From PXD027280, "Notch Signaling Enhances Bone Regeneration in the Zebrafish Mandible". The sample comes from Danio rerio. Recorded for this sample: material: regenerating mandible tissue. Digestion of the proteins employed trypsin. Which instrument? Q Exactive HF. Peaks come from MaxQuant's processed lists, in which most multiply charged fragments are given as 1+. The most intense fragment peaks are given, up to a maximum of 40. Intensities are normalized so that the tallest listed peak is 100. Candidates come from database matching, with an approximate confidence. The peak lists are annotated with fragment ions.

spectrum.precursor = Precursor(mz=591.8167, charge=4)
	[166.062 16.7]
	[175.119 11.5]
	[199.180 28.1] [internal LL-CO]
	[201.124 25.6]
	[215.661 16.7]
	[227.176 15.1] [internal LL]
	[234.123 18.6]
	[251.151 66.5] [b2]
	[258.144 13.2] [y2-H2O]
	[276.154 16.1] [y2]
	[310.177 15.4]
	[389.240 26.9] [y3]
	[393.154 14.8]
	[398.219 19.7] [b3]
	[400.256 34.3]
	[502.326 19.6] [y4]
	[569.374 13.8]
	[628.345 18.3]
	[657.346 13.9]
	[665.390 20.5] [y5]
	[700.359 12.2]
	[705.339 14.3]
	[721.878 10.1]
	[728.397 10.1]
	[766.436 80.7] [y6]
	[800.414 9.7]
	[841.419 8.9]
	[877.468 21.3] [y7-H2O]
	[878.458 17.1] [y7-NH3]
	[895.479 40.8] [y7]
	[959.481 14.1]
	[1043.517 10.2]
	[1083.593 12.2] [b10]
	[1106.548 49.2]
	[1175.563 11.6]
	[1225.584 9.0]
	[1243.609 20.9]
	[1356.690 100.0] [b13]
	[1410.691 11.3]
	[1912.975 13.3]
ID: IHFGTTGK[Carbamidomethyl]LASADIETYLLEK
Assignment confidence: moderate
Precursor neutral mass: 2363.238 Da